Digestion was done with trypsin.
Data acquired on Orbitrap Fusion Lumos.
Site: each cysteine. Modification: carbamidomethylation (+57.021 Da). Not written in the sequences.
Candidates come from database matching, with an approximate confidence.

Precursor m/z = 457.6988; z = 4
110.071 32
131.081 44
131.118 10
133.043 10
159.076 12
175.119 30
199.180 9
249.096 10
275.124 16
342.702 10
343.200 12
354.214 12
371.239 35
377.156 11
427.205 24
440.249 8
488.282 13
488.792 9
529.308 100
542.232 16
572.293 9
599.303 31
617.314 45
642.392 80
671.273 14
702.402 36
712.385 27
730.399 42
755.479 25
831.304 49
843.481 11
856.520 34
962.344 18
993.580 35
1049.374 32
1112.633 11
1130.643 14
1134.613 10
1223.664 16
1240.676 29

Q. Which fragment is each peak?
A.
y1 +R	175.119
y3 +HD	427.205
y4 +D	542.232
y5 +E	671.273
y6 +C	831.304
y7 +M	962.344
y8 +S	1049.374
b2 +SA	159.076
a2	131.081
H immonium	110.071
C(cam) immonium	133.043

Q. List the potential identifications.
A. SAEQHLISMCEDHDR
Match probability: 99%

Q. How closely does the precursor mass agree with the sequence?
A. Theoretical m/z 457.6992; mass error -0.8 ppm.